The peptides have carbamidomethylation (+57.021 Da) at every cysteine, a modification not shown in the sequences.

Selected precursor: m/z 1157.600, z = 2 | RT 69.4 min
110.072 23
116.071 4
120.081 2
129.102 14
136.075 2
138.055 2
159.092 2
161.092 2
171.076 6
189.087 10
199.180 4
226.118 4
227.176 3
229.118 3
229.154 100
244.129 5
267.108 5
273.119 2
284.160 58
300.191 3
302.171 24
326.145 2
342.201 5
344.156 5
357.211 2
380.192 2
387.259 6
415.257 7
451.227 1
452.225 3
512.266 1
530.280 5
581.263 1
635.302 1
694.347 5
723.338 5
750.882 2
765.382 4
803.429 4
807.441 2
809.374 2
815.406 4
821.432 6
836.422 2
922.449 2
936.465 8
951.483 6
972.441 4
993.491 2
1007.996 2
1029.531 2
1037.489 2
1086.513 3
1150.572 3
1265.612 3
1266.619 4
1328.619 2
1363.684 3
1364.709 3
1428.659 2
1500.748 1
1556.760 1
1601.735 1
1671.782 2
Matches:
1) STLIDKYDLSNLHEIASGGAPL - 99%
Monoisotopic mass: 2313.1852 Da
Share of listed intensity explained: 79%
Peak identities:
* 229.154 = y2
* 284.160 = b3-18
* 302.171 = b3
* 110.072 = imm(H)
* 189.087 = b2
* 936.465 = b8
* 415.257 = b4
* 387.259 = a4
* 951.483 = y10
* 171.076 = b2-18
* 821.432 = b7
* 244.129 = int. DK
* 530.280 = b5
* 342.201 = int. LID
* 267.108 = int. HE
* 815.406 = b14^2
* 199.180 = int. LI-28
* 803.429 = b7-18
* 226.118 = int. GAP
* 229.118 = int. ID
* 300.191 = y3
* 1363.684 = b12
* 227.176 = int. LI
* 452.225 = int. SNLH
* 273.119 = int. ASGG
* 136.075 = imm(Y)
* 380.192 = int. LHE
* 161.092 = a2
* 357.211 = y4
* 750.882 = b13^2
* 1007.996 = b19^2
* 451.227 = int. HEIA
* 512.266 = b5-18
* 1500.748 = b13

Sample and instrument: Peptides were produced with trypsin as the protease. Which instrument and fragmentation? Q Exactive and HCD.